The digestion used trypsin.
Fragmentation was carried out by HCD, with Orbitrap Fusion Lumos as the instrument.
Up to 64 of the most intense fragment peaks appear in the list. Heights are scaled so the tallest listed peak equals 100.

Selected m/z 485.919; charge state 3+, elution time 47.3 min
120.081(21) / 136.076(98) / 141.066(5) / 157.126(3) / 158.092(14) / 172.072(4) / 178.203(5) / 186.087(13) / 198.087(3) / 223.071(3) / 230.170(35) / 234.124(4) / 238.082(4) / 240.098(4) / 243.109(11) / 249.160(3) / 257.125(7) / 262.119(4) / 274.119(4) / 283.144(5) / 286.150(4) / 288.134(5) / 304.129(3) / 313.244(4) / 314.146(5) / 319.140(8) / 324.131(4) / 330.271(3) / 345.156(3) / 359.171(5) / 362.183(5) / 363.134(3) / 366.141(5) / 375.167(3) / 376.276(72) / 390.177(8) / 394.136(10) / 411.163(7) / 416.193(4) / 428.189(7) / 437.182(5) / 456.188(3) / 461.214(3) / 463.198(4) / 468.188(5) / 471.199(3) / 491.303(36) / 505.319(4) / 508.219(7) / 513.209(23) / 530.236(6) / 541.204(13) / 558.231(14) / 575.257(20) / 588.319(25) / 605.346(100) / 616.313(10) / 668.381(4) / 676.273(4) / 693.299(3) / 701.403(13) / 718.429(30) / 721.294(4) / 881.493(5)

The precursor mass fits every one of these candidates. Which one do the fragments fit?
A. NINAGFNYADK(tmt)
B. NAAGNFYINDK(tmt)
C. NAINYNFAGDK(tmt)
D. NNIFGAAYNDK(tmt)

Option: B; peptide: NAAGNFYINDK(tmt). b and y ions with a match: 2 for A, 10 for B, 3 for C and 3 for D.

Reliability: very strong
Assigned peaks: 376.276 [y1], 491.303 [y2], 605.346 [y3], 718.429 [y4], 881.493 [y5], 186.087 [b2], 257.125 [b3], 314.146 [b4], 428.189 [b5], 575.257 [b6], 588.319 [y3-NH3], 701.403 [y4-NH3], 240.098 [b3-NH3], 411.163 [b5-NH3], 558.231 [b6-NH3], 721.294 [b7-NH3], 158.092 [a2], 286.150 [a4], 172.072 [int. GN], 234.124 [int. NF-CO], 243.109 [int. AGN], 262.119 [int. NF], 319.140 [int. GNF], 390.177 [int. AGNF], 120.081 [immonium F], 136.076 [immonium Y], 230.170 [intact tag]